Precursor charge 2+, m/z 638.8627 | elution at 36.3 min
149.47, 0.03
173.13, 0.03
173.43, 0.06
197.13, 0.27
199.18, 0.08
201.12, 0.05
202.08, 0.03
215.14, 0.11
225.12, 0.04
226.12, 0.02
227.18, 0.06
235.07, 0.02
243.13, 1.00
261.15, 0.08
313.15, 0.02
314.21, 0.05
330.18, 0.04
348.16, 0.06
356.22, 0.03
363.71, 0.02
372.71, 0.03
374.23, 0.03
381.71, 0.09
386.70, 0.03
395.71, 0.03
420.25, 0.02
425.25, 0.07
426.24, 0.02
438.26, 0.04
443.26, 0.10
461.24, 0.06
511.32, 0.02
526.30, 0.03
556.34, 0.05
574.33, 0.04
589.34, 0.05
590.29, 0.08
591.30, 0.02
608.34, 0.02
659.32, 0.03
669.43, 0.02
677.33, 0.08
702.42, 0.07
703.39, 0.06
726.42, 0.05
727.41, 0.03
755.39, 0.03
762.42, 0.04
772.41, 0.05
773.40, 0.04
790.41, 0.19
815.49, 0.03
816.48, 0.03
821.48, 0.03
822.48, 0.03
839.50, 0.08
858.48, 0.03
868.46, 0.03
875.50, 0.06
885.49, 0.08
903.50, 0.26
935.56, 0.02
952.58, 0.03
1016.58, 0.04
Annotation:
  173.13 SL-CO internal
  199.18 LL-CO internal
  201.12 SL internal
  202.08 b2
  227.18 LL internal
  235.07 M(ox)S internal
  243.13 y2-H2O
  261.15 y2
  313.15 b3-NH3
  314.21 SLL internal
  330.18 b3
  348.16 LM(ox)S internal
  356.22 y3-H2O
  374.23 y3
  386.70 b7-H2O++
  395.71 b7++
  425.25 b4-H2O
  426.24 b4-NH3
  443.26 b4
  461.24 LM(ox)SL internal
  526.30 b5-CH4SO
  590.29 b5
  659.32 b6-H2O
  669.43 y6-H2O
  677.33 b6
  726.42 b7-CH4SO
  762.42 a7
  772.41 b7-H2O
  790.41 b7
  839.50 b8-CH4SO
  875.50 a8
  885.49 b8-H2O
  903.50 b8
  1016.58 b9
Suggested sequence: SNKLM(ox)SLLIEL (near certain)
Modifications: oxidation on M5 | Calculated monoisotopic mass: 1275.7108 Da | Mass error: +0.0 ppm | Share of listed intensity explained: 68% | Bonds covered: 8 of 10 | From protein: Heat shock protein 90 (Heat shock protein HtpG)(High temperature protein G) (htpG, Q18D10)

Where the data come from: The biological source of the sample is Clostridioides difficile 630. Experimental condition: strain: 630; material: cell lysate; extract: RNA-bait pull-down eluate (streptavidin beads). Digestion of the proteins employed trypsin. Fragmentation: HCD; instrument: Orbitrap Fusion.